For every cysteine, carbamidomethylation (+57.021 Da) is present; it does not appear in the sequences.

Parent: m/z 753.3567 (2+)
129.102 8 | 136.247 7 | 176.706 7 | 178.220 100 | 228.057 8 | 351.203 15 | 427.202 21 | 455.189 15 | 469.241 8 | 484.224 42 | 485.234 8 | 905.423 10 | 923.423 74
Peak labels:
455.189  y4
923.423  y7 +PEK[GG]
427.202  b4
484.224  b5 +G
905.423  y7-H2O
469.241  internal-PEK[GG]
Leading candidate: [Gln->pyro-Glu]-QLAMGVPEK[GG]PHSD (prob. 90%)
Modifications: cyclisation to pyroglutamate on the N-terminus and a diglycine remnant of ubiquitin on K9; Molecular formula: C64H100N18O22S; Calculated mass: 1504.6980 Da; Matched intensity: 53%; Backbone bonds with an ion: 4 of 12; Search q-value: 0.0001; Protein match: Insulin-induced gene 1 protein (INSIG1, O15503); Protein positions: 265-277; Protein's organism: Homo sapiens; Measured neutral mass: 1504.699 Da

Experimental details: Source species: Homo sapiens. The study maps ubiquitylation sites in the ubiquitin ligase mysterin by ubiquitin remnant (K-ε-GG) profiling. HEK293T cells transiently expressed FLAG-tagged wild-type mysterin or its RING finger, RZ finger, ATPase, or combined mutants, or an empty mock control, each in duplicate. The sample: strain: HEK293T; material: cells; genotype: mysterin RING finger mutant (H4014N) overexpression; extract: K-ε-GG ubiquitin remnant peptide enrichment. Proteolytic enzyme: trypsin. How were the spectra acquired? On Orbitrap Fusion Lumos, using HCD.